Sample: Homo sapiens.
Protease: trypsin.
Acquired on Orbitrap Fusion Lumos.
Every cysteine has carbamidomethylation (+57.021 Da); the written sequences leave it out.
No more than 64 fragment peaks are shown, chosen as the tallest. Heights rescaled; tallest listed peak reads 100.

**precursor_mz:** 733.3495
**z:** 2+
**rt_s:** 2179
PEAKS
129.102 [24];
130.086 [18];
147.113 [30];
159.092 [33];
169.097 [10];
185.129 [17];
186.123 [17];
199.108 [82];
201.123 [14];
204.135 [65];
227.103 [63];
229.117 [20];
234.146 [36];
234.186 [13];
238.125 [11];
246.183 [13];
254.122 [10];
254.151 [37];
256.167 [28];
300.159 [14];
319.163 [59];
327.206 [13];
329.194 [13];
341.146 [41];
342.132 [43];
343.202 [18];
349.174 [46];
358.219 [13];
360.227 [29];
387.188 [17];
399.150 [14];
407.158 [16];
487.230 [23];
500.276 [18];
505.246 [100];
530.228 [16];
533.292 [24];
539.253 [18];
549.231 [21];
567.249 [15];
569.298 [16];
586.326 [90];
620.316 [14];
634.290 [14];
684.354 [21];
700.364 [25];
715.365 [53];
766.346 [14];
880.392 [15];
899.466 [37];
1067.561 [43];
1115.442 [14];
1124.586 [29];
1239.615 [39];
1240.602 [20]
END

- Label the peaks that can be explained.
  586.33 (y5); 199.11 (a2); 227.10 (b2); 342.13 (b3); 1067.56 (y10); 341.15 (internal-NPE); 1239.62 (y12); 899.47 (y8); 147.11 (y1); 360.23 (y3); 1124.59 (y11); 700.36 (y6); 129.10 (y1-H2O); 549.23 (b6-H2O); 343.20 (y3-NH3); 539.25 (a6); 130.09 (y1-NH3); 569.30 (y5-NH3); 880.39 (b9); 567.25 (b6); 399.15 (b4); 620.32 (y12 2+); 766.35 (b8); 246.18 (y2); 169.10 (internal-PA)

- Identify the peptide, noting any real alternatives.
  PEDGPAAQNPENVK
Match probability: 99%
Runners-up: n/a